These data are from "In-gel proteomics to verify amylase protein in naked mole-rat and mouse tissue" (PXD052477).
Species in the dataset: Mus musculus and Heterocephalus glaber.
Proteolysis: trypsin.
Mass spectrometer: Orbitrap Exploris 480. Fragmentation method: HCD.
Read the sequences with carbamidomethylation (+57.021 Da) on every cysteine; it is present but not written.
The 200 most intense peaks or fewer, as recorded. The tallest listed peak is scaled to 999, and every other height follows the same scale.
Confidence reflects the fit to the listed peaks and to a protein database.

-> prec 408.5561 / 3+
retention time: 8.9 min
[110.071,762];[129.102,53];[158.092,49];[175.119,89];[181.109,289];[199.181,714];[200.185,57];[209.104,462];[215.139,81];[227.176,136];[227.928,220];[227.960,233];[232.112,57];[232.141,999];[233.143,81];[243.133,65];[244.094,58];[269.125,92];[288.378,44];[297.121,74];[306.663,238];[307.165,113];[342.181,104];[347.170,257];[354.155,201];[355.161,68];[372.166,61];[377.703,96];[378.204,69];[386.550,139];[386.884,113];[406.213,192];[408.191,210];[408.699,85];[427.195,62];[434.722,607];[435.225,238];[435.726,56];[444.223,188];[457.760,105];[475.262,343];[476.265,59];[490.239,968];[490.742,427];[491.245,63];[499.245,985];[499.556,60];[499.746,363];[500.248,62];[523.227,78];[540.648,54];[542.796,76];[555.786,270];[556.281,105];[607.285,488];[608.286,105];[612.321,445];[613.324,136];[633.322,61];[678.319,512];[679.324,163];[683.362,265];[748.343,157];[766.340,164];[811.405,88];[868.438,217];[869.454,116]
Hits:
1. IIEGGAAHKDGR - 0.99
Elemental formula: C51H86N18O17; Theoretical neutral mass: 1222.6418 Da; Explained intensity: 66%; Backbone bonds with an ion: 11 of 11; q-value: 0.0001
Marked peaks:
110.071 → immonium H
158.092 → y1-NH3
175.119 → y1
199.181 → a2
200.185 → a2 isotope
215.139 → int. IE-CO
227.176 → b2
232.141 → y2
233.143 → y2 isotope
243.133 → int. IE
244.094 → int. EGG
306.663 → y5^2
307.165 → y5^2 isotope
342.181 → y6^2
347.170 → y3
377.703 → y7^2
378.204 → y7^2 isotope
406.213 → y8^2
434.722 → y9^2
435.225 → y9^2 isotope
435.726 → y9^2 2nd isotope
475.262 → y4
476.265 → y4 isotope
490.239 → y10-H2O^2
490.742 → y10-H2O^2 isotope
491.245 → y10-H2O^2 2nd isotope
499.245 → y10^2
499.746 → y10^2 isotope
500.248 → y10^2 2nd isotope
555.786 → y11^2
612.321 → y5
613.324 → y5 isotope
683.362 → y6
868.438 → y9
Probable second peptide in the scan: HAYPDGR/2 at m/z 408.20, with b2 209.104, b3 372.166, y4 444.223, y5 607.285, y6 678.319